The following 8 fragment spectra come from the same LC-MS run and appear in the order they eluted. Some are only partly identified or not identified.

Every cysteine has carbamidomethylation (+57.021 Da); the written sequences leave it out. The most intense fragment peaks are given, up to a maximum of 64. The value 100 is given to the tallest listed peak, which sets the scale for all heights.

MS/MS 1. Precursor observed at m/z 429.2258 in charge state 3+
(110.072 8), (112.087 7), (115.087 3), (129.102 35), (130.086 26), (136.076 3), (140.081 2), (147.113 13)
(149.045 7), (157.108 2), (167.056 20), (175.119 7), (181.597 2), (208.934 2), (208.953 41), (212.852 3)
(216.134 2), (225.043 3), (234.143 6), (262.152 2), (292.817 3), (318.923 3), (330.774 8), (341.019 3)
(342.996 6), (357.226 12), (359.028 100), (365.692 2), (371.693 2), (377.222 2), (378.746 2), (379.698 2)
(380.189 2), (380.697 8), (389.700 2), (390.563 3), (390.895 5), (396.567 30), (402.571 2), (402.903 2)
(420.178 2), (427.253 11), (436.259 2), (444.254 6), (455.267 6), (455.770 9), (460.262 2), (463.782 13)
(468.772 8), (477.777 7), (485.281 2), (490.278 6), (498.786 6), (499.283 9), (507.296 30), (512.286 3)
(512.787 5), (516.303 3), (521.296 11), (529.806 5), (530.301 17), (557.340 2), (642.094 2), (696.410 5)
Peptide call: RLSSLRAS(ph)TSK - 70%; else RLSSLRAST(ph)SK - 25%
The fragments leave the site open.
Protein's organism: Homo sapiens | Observed mass: 1284.656 Da
Identified fragments (first sequence):
- R-NH3 immonium, 112.087
- y(1)-H2O, 129.102
- y(1)-NH3, 130.086
- y(1), 147.113
- y(2)-H2O, 216.134
- y(2), 234.143
- b(3), 357.226
- prec-H3PO4³⁺, 396.567
- b(8)-H3PO4²⁺, 427.253
- b(4), 444.254
- b(9)-H3PO4²⁺, 477.777
- y(10)-H3PO4²⁺, 516.303
- b(10)-H3PO4²⁺, 521.296
- b(5), 557.340
- b(6)-NH3, 696.410

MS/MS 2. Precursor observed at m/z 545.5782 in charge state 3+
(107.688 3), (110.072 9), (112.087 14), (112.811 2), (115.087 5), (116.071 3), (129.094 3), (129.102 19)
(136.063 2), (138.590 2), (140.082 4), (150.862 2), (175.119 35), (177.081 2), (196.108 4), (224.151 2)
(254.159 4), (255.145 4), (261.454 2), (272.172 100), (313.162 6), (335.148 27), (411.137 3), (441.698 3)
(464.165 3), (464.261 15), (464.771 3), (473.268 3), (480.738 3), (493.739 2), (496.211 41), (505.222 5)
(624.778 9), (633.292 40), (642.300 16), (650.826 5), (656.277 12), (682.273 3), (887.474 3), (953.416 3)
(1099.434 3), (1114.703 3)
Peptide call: SRS(ph)PNRFDAHDPR - 65%; else S(ph)RSPNRFDAHDPR - 25%
The fragments leave the site open.
Protein's organism: Homo sapiens | Observed mass: 1633.713 Da
Identified fragments (first sequence):
- H immonium, 110.072
- R-NH3 immonium, 112.087
- y(1), 175.119
- y(2)-H2O, 254.159
- y(2)-NH3, 255.145
- y(2), 272.172
- b(3)-H3PO4, 313.162
- b(3), 411.137
- b(10)²⁺, 624.778
- b(11)-H3PO4²⁺, 633.292
- b(11)²⁺, 682.273

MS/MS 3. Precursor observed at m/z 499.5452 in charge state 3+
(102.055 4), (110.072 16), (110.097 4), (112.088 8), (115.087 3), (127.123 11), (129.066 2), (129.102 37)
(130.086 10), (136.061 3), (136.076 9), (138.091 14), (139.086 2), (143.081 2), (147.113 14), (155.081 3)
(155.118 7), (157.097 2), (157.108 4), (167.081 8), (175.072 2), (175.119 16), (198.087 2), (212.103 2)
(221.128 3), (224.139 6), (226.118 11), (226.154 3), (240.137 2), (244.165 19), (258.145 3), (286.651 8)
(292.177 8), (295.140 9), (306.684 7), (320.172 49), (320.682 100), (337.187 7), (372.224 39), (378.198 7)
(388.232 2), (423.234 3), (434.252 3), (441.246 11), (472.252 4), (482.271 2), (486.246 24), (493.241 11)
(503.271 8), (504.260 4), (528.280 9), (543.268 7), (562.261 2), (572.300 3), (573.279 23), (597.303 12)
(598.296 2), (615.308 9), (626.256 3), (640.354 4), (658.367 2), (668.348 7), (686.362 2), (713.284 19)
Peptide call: RYPSS(ph)ISSS(ph)PQK - 75%; else RYPS(ph)SISSS(ph)PQK - 20%
The fragments leave the site open.
Protein's organism: Homo sapiens | Observed mass: 1495.614 Da
Identified fragments (first sequence):
- R-NH3 immonium, 112.088
- y(1)-H2O, 129.102
- y(1)-NH3, 130.086
- Y immonium, 136.076
- y(2)²⁺, 138.091
- y(1), 147.113
- y(4)-H3PO4²⁺, 221.128
- y(2)-NH3, 258.145
- a(2), 292.177
- b(2), 320.172
- y(3), 372.224
- y(4)-H3PO4, 441.246
- b(4)-H2O, 486.246
- b(4), 504.260
- y(5)-H3PO4, 528.280
- b(5)-H3PO4, 573.279
- y(6)-H3PO4, 615.308
- y(5), 626.256
- b(6)-H3PO4, 686.362
- y(6), 713.284

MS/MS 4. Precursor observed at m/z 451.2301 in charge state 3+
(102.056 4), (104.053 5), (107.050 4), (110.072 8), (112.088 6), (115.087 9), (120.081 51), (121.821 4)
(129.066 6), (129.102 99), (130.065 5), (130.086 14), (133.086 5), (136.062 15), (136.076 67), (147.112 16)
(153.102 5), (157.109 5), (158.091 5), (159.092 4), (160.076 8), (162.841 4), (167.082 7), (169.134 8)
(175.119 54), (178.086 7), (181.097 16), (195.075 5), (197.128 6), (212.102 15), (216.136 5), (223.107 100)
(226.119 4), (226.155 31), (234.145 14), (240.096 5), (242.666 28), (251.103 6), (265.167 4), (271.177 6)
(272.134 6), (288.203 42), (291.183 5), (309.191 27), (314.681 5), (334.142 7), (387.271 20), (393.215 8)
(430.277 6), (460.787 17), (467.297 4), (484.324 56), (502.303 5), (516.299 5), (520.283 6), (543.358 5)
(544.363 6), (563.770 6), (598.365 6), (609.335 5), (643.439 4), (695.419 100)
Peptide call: SYT(ph)PKPNPVIR - 95%
Molecular formula: C58H95N16O19P | Precursor error: -0.9 ppm | Protein's organism: Homo sapiens | Observed mass: 1350.668 Da | Stretches of unproven order: S1-Y2, P4-K5
Identified fragments:
- R-NH3 immonium, 112.088
- Y immonium, 136.076
- y(1)-H2O, 157.109
- y(1)-NH3, 158.091
- internal PV-CO, 169.134
- y(1), 175.119
- internal PV, 197.128
- internal PN, 212.102
- a(2), 223.107
- internal PK, 226.155
- y(4)²⁺, 242.666
- b(2), 251.103
- y(2)-NH3, 271.177
- y(2), 288.203
- b(3)-H3PO4, 334.142
- y(3), 387.271
- y(8)²⁺, 460.787
- y(4)-NH3, 467.297
- y(4), 484.324
- y(9)-H3PO4²⁺, 502.303
- y(5), 598.365
- y(6), 695.419

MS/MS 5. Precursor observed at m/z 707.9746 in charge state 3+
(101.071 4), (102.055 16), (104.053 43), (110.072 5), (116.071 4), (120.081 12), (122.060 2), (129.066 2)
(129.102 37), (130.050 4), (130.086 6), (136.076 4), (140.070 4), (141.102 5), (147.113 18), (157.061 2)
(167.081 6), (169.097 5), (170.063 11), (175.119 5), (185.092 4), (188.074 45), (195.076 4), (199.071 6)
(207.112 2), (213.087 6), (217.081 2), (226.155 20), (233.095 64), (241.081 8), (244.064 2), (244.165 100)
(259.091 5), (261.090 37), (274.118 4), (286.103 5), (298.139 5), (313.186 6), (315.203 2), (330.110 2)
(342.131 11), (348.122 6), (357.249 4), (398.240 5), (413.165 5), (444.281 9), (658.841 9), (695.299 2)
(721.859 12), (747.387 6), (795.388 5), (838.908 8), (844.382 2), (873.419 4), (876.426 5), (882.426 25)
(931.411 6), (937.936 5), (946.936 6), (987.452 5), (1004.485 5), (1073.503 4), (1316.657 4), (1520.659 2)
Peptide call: MESSFGS(ph)PSKQESSESLPK - 99%
Molecular formula: C85H137N22O37PS | Precursor error: +2.2 ppm | Protein's organism: Homo sapiens | Observed mass: 2120.902 Da | Stretches of unproven order: M1-E2, F5-S7, P8-K10, S13-E15
Identified fragments:
- Q immonium, 101.071
- E immonium, 102.055
- M immonium, 104.053
- F immonium, 120.081
- y(1)-H2O, 129.102
- y(1)-NH3, 130.086
- y(1), 147.113
- internal PS-H2O, 167.081
- internal PS, 185.092
- internal ES-H2O, 199.071
- internal ES, 217.081
- y(2)-H2O, 226.155
- a(2), 233.095
- y(2), 244.165
- b(2), 261.090
- internal PSK, 313.186
- b(3)-H2O, 330.110
- b(3), 348.122
- y(3), 357.249
- y(4), 444.281
- y(12)²⁺, 658.841
- y(14)-H3PO4²⁺, 721.859
- y(7), 747.387
- y(15)-H3PO4²⁺, 795.388
- y(16)-H3PO4²⁺, 838.908
- y(15)²⁺, 844.382
- y(8), 876.426
- y(17)-H3PO4²⁺, 882.426
- y(17)²⁺, 931.411
- y(18)-H3PO4²⁺, 946.936
- y(9)-NH3, 987.452
- y(9), 1004.485
- y(12), 1316.657

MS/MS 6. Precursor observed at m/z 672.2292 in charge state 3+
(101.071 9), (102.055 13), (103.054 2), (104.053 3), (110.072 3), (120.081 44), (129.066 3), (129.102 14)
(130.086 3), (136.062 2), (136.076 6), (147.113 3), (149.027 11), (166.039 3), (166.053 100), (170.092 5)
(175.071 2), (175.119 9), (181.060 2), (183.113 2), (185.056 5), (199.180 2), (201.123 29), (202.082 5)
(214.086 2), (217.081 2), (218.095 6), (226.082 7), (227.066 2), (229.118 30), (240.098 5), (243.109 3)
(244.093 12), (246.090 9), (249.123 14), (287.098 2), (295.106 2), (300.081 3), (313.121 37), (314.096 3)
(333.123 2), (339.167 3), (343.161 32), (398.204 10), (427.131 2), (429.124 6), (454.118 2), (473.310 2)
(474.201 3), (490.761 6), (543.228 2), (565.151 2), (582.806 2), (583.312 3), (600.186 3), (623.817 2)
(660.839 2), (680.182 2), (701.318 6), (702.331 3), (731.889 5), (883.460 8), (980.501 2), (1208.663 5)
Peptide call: VENMSSNQDGNDS(ph)DEFM(ox) - 70%; else VENMSS(ph)NQDGNDSDEFM(ox) - 10%; else VENMS(ph)SNQDGNDSDEFM(ox) - 10%
The fragments leave the site open.
Protein's organism: Homo sapiens | Observed mass: 2013.666 Da
Identified fragments (first sequence):
- Q immonium, 101.071
- E immonium, 102.055
- M immonium, 104.053
- F immonium, 120.081
- y(1), 166.053
- internal SS, 175.071
- a(2), 201.123
- internal SN, 202.082
- internal NM-CO, 218.095
- internal EN-H2O, 226.082
- b(2), 229.118
- internal NQ, 243.109
- internal EN, 244.093
- internal NM, 246.090
- y(2)-CH4SO, 249.123
- internal DGN, 287.098
- y(2), 313.121
- internal NMS, 333.123
- b(3), 343.161
- b(4), 474.201
- b(5)-H2O, 543.228

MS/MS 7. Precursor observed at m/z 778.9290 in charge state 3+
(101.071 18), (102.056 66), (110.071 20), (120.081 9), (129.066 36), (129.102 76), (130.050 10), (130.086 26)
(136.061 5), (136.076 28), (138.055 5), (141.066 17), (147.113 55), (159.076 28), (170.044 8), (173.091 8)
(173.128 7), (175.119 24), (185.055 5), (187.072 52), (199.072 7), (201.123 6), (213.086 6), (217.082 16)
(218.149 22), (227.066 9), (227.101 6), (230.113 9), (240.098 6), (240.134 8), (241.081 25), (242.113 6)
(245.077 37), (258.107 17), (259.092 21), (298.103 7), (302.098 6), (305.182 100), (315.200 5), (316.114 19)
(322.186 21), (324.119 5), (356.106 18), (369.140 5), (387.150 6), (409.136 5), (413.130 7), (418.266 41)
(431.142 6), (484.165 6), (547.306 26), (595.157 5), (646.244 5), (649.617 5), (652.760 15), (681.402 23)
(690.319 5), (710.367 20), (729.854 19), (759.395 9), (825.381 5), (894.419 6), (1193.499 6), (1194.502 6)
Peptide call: AGEEDEGEEDS(ph)DS(ph)DYEISAK - 99%
Molecular formula: C86H129N21O51P2 | Precursor error: +1.3 ppm | Protein's organism: Homo sapiens | Observed mass: 2333.765 Da | Stretches of unproven order: A1-G2, D5-D14
Identified fragments:
- a(2), 101.071
- E immonium, 102.056
- b(2), 129.066
- y(1)-H2O, 129.102
- y(1)-NH3, 130.086
- Y immonium, 136.076
- y(1), 147.113
- y(2)-NH3, 201.123
- y(2), 218.149
- a(3), 230.113
- b(3)-H2O, 240.098
- b(3), 258.107
- internal GEE-H2O, 298.103
- internal DEG, 302.098
- y(3), 305.182
- internal GEE, 316.114
- b(4)-H2O, 369.140
- b(4), 387.150
- y(4), 418.266
- internal GEED, 431.142
- b(5)-H2O, 484.165
- y(5), 547.306
- y(11)-H3PO4²⁺, 646.244
- y(6), 710.367
- y(8)-H3PO4, 894.419

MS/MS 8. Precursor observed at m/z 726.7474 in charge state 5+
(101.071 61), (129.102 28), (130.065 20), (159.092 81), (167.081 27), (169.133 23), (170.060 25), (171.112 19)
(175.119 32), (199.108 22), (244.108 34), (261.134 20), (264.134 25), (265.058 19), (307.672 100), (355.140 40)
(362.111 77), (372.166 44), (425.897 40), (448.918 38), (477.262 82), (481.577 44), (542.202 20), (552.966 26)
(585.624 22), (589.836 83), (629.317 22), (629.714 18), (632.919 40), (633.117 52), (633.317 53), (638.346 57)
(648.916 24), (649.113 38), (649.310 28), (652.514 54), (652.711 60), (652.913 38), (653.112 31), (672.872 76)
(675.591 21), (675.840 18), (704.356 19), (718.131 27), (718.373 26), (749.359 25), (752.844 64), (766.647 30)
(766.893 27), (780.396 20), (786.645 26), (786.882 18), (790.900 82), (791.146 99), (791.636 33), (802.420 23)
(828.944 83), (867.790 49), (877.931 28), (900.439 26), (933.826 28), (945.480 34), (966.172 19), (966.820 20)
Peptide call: WGQPPS(ph)PTPVPRPPDADPNTPS(ph)PKPLEGRPER - 55%; else WGQPPSPT(ph)PVPRPPDADPNTPS(ph)PKPLEGRPER - 30%; else another sequence or form - 15%
The fragments leave the site open.
Protein's organism: Homo sapiens | Observed mass: 3628.701 Da
Identified fragments (first sequence):
- Q immonium, 101.071
- W immonium, 159.092
- y(1), 175.119
- b(2), 244.108
- y(5)²⁺, 307.672
- b(3)-NH3, 355.140
- internal PPS(ph), 362.111
- b(3), 372.166
- y(8)²⁺, 477.262
- y(12)³⁺, 481.577
- y(15)³⁺, 585.624
- y(10)²⁺, 589.836
- y(29)⁵⁺, 652.514
- y(29)⁵⁺ iso1, 652.711
- y(29)⁵⁺ iso2, 652.913
- y(29)⁵⁺ iso3, 653.112
- y(12)-H3PO4²⁺, 672.872
- y(15)-H3PO4²⁺, 828.944
- y(15)²⁺, 877.931

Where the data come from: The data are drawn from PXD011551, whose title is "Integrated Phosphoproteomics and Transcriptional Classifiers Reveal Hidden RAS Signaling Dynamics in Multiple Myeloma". Origin (species): Homo sapiens. Cells lysed in guanidine HCl, trypsin digested, desalted on C18, phosphopeptides enriched by Fe3+-IMAC; nanoLC 3.5 h gradient on C18, Q Exactive Plus, data-dependent HCD, label-free. Protease for the digest: trypsin. The measurements used Q Exactive Plus as the mass spectrometer and HCD for fragmentation.